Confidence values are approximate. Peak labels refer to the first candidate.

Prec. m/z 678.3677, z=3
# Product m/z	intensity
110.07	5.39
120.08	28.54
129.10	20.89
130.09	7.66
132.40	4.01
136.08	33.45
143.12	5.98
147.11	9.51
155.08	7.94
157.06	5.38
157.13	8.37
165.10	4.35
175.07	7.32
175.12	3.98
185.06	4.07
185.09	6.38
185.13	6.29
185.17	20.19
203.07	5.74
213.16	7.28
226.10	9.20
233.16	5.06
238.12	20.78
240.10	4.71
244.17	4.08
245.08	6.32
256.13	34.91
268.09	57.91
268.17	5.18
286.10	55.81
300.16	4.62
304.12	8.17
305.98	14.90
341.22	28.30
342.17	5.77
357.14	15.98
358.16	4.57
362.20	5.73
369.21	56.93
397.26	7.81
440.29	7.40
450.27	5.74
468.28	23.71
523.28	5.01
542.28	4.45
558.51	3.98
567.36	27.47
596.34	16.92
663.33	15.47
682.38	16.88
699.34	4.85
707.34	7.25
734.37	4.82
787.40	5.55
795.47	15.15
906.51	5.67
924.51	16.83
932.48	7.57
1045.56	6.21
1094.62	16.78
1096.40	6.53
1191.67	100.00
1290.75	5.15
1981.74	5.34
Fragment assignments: 110.07 [H immonium], 129.10 [y1-18], 130.09 [y1-17], 147.11 [y1], 175.07 [a2], 185.06 [b2-18], 203.07 [b2], 238.12 [internal APS-18], 256.13 [internal APS], 268.17 [internal PGI], 286.10 [b3-18], 300.16 [internal GIE], 304.12 [b3], 357.14 [b4-18], 358.16 [internal EID], 369.21 [internal PSAL], 397.26 [y3], 468.28 [internal PSALV], 567.36 [y5], 596.34 [y11(2+)], 682.38 [y6], 795.47 [y7], 906.51 [y8-18], 924.51 [y8], 1094.62 [y10], 1191.67 [y11], 1290.75 [y12]
Leading candidate: DSTAPSALVPGIEIDGIHIK
Probability correct: 0.99
Error: -1.4 ppm
Intensity explained: 58%
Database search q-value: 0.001
Neutral mass: 2032.081 Da
Order not fixed by the main ion series: D1-S2, A4-L8, G11-I12, G16-I17, H18-I19

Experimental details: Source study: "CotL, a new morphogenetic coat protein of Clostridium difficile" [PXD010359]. The sample originates from Clostridioides difficile 630. Experimental condition: strain: 630; material: spores; extract: total spore proteins, urea 8 M. Protein digestion was performed with trypsin. Acquired on Q Exactive HF with HCD.